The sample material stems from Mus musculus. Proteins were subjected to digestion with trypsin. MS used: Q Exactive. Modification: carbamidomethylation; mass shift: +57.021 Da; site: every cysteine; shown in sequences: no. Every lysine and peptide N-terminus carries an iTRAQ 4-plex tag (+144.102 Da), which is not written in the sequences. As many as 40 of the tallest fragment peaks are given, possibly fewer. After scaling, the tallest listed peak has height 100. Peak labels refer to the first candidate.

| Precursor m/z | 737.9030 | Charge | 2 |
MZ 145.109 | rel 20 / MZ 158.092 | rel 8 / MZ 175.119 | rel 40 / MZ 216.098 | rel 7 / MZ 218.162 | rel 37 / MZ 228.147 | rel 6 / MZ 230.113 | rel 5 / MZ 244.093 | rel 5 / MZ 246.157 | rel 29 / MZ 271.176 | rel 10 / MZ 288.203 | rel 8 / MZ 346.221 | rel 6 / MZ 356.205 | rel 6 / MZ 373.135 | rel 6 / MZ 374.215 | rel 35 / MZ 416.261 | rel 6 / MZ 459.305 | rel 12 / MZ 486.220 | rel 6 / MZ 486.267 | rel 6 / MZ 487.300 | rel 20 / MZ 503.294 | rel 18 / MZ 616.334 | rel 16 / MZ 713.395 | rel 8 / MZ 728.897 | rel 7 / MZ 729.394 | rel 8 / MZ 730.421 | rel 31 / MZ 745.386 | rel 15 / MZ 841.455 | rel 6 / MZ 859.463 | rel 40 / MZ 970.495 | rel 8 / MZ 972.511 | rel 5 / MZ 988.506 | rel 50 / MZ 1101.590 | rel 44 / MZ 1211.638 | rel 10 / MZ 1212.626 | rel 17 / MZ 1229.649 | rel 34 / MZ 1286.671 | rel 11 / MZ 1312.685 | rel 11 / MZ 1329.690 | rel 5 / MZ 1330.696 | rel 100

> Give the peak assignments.
175.119 y1; 288.203 y2; 416.261 y3; 503.294 y4; 730.421 y6; 859.463 y7; 988.506 y8; 1101.590 y9; 1229.649 y10; 246.157 b1; 374.215 b2; 487.300 b3; 745.386 b5; 972.511 b7; 158.092 y1-17; 271.176 y2-17; 486.267 y4-17; 713.395 y6-17; 841.455 y7-18; 970.495 y8-18; 1211.638 y10-18; 1212.626 y10-17; 356.205 b2-18; 218.162 a1; 346.221 a2; 459.305 a3; 728.897 precursor-18^2; 729.394 precursor-17^2; 216.098 internal SQ; 244.093 internal EN; 373.135 internal EEN; 486.220 internal LEEN; 145.109 cleaved tag

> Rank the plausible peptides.
* TQLEENISQLR - 0.99

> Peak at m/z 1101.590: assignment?
What appears at m/z 1101.590 is y9, namely the last 9 residues (LEENISQLR), charge 1+.

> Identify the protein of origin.
MICOS complex subunit Mic26 (Apoo, Q9DCZ4), residues 58 to 68.